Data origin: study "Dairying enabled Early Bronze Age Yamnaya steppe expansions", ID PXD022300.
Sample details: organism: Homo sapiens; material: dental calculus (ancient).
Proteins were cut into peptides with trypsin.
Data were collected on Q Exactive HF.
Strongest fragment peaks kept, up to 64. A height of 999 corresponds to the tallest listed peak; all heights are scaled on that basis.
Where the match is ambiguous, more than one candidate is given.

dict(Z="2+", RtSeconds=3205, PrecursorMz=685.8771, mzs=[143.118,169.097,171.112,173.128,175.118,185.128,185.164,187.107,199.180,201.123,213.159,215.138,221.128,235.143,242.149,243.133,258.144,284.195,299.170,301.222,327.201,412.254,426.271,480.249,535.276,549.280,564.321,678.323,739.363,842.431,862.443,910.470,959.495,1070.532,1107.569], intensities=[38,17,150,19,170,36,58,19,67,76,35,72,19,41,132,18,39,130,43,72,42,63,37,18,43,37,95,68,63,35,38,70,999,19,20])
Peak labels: 143.118 a2, 169.097 int PA, 171.112 b2, 175.118 y1, 185.128 int AL, 215.138 int IT, 242.149 int LQ, 243.133 int LE, 284.195 b3, 299.170 int GLQ, 412.254 b4, 480.249 y8 2+, 535.276 y9-H2O 2+, 549.280 y4, 678.323 y5, 862.443 y7, 959.495 y8, 1070.532 y9-NH3
ID: IGLQPALEITC[Carbamidomethyl]R
ID confidence: 0.99
Modified residues: carbamidomethylation on C11
Formula: C59H103N17O18S
Calculated monoisotopic mass: 1369.7388 Da
Mass error: +0.6 ppm
Backbone bonds with an ion: 7 of 11
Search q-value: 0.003